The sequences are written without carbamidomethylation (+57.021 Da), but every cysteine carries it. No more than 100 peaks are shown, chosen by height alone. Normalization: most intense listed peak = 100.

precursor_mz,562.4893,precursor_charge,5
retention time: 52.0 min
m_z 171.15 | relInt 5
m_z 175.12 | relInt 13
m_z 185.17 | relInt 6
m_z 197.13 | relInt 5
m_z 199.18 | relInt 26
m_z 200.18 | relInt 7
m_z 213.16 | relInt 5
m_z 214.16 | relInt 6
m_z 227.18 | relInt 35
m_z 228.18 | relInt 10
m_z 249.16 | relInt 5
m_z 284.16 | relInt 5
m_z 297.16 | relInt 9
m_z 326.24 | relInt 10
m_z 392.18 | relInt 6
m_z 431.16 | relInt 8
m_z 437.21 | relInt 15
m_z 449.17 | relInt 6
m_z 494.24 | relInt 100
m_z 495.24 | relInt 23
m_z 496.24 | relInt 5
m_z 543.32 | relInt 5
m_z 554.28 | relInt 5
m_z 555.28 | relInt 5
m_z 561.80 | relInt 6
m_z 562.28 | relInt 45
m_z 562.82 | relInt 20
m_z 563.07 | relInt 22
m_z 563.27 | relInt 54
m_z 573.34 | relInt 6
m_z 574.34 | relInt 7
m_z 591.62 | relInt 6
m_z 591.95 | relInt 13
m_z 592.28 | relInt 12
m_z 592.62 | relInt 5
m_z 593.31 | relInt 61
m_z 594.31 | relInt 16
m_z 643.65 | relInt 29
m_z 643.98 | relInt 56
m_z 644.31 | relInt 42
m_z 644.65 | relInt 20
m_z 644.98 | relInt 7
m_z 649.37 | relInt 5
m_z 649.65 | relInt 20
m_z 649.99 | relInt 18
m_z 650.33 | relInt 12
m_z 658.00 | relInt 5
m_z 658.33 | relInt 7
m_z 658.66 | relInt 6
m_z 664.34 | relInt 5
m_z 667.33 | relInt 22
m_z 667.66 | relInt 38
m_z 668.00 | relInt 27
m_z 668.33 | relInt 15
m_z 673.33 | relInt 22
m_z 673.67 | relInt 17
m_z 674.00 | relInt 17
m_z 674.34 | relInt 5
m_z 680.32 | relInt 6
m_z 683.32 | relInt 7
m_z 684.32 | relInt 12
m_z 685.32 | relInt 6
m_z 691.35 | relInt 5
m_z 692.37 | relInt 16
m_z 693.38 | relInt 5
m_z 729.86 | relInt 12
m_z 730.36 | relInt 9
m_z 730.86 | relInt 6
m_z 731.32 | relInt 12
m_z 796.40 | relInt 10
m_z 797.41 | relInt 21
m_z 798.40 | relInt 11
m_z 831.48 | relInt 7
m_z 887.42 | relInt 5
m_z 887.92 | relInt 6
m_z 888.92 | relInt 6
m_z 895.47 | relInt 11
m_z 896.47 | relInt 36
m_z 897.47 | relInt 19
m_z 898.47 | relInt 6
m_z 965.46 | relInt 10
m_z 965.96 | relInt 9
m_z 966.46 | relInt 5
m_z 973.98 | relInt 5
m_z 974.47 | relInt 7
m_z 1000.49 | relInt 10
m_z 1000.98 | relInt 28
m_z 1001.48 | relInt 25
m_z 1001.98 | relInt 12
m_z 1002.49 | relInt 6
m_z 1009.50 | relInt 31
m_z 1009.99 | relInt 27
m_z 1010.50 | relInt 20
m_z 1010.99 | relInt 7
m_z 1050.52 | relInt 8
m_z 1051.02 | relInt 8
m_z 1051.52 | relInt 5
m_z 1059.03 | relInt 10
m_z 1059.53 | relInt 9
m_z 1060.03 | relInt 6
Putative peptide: QIELKPGFLMEHDHDVGAVVVGFDR, high
Mods: none | Theoretical neutral mass: 2807.4065 Da | Explained intensity: 41% | Bond coverage: 7 of 24 | Residues whose order the peaks leave open: Q1-G17, F23-D24
Peak annotations:
m/z 175.12: y(1)
m/z 437.21: y(3)
m/z 494.24: y(4)
m/z 593.31: y(5)
m/z 297.16: y(5) 2+
m/z 692.37: y(6)
m/z 973.98: b(17) 2+
m/z 649.65: b(17) 3+
m/z 1009.50: b(18) 2+
m/z 673.33: b(18) 3+
m/z 1059.03: b(19) 2+
m/z 887.42: b(15)-NH3 2+
m/z 965.46: b(17)-NH3 2+
m/z 1000.49: b(18)-H2O 2+
m/z 1000.98: b(18)-NH3 2+
m/z 214.16: a(2)
m/z 495.24: y(4) M+1
m/z 496.24: y(4) M+2
m/z 594.31: y(5) M+1
m/z 649.99: b(17) 3+ M+1
m/z 673.67: b(18) 3+ M+1
m/z 674.00: b(18) 3+ M+2
m/z 674.34: b(18) 3+ M+3
m/z 693.38: y(6) M+1
m/z 887.92: b(15)-NH3 2+ M+1
m/z 965.96: b(17)-NH3 2+ M+1
m/z 966.46: b(17)-NH3 2+ M+2
m/z 974.47: b(17) 2+ M+1
m/z 1001.48: b(18)-NH3 2+ M+1
m/z 1001.98: b(18)-NH3 2+ M+2
m/z 1002.49: b(18)-NH3 2+ M+3
m/z 1009.99: b(18) 2+ M+1
m/z 1010.50: b(18) 2+ M+2
m/z 1010.99: b(18) 2+ M+3
m/z 1059.53: b(19) 2+ M+1
m/z 1060.03: b(19) 2+ M+2

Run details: The sample derives from Arabidopsis thaliana. Conditions of this sample: material: whole seedlings; time: 11 days old. The proteins were cleaved with trypsin. How were the spectra acquired? On Orbitrap Fusion Lumos, using HCD.